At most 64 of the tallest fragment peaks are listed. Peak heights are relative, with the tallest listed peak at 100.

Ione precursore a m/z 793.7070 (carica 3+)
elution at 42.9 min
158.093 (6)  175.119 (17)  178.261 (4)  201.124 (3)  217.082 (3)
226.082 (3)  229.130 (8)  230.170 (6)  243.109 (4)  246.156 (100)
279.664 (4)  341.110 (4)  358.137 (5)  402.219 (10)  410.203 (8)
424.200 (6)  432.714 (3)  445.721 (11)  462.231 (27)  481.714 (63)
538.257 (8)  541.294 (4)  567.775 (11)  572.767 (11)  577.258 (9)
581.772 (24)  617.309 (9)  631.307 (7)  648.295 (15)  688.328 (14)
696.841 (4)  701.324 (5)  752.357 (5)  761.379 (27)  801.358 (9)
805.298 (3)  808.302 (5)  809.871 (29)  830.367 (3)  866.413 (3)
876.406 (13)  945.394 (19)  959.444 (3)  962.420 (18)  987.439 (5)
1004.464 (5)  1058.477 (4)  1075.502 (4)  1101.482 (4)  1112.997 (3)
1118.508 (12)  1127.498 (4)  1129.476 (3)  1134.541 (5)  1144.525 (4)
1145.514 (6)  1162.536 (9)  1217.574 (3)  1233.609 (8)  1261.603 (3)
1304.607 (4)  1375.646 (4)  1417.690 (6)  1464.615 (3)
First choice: (tmt)-GDRC(cam)EDLSVNQDLADTDAR [99%]
Modified residues: a TMT 6/10/11-plex tag on the N-terminus and carbamidomethylation on C4 | Explained intensity: 88% | Measured neutral mass: 2378.099 Da | Stretches of unproven order: G1-D2, C4-E5, T16-D17
Assignments:
158.093  y1-NH3
175.119  y1
201.124  internal LS
217.082  internal DT
229.130  y2-NH3
230.170  tag ion
243.109  internal NQ
246.156  y2
279.664  b3++
358.137  internal NQD
402.219  b2
424.200  b5++
462.231  y4
481.714  b6++
538.257  b7++
541.294  b3-NH3
572.767  b8-H2O++
577.258  y5
581.772  b8++
631.307  b9++
648.295  y6
688.328  b10++
701.324  b4-NH3
752.357  b11++
761.379  y7
801.358  b12-NH3++
809.871  b12++
830.367  b5-NH3
866.413  b13++
876.406  y8
945.394  b6-NH3
959.444  b15++
962.420  b6
987.439  y9-NH3
1004.464  y9
1058.477  b7-NH3
1075.502  b7
1101.482  y10-NH3
1118.508  y10
1134.541  a8
1144.525  b8-H2O
1145.514  b8-NH3
1162.536  b8
1217.574  y11
1233.609  a9
1261.603  b9
1304.607  y12
1375.646  b10
1417.690  y13

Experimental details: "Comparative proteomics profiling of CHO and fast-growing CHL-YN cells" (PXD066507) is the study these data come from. The sample material stems from Cricetulus griseus. Conditions of this sample: tmt channels: CHO-K1-IgG cells, CHL-YN-IgG cells, lung tissue (triplicates); fraction: 12. Protease for the digest: trypsin. Mass spectrometer: Orbitrap Fusion Lumos. Fragmentation method: HCD.